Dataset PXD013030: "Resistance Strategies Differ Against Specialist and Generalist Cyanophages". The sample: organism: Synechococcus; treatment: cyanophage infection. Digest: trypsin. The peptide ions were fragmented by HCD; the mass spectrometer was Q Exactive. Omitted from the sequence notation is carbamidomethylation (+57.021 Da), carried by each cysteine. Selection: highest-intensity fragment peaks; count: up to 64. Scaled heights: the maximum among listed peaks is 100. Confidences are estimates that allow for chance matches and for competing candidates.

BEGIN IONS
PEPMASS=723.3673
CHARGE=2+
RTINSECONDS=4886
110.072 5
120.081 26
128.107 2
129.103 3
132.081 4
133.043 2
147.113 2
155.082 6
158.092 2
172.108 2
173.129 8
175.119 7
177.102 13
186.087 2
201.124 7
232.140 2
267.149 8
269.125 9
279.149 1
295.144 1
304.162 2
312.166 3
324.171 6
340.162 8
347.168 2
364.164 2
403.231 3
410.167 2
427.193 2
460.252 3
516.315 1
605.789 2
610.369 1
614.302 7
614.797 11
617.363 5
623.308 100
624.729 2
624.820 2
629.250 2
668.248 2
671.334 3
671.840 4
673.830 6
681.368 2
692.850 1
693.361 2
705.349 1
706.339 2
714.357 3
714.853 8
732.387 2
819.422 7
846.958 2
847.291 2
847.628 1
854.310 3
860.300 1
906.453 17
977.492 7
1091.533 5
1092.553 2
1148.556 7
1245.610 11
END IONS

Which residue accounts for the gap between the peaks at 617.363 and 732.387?
The observed gap, 115.024, agrees with the residue mass of aspartate (D), 115.027.

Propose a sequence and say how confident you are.
* VTPGNASSDTIVER, 99%

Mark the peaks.
175.119: y1, 304.162: y2, 403.231: y3, 516.315: y4, 617.363: y5, 732.387: y6, 819.422: y7, 906.453: y8, 977.492: y9, 1091.533: y10, 1148.556: y11, 1245.610: y12, 623.308: y12²⁺, 673.830: y13²⁺, 201.124: b2, 158.092: y1-NH3, 614.302: y12-H2O²⁺, 614.797: y12-NH3²⁺, 173.129: a2, 714.357: prec-H2O²⁺, 714.853: prec-NH3²⁺, 155.082: int(PG), 186.087: int(NA), 269.125: int(PGN), 340.162: int(PGNA), 427.193: int(PGNAS)

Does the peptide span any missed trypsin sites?
Zero.

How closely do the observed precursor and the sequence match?
Theoretical m/z = 723.3652, thus error = +2.9 ppm.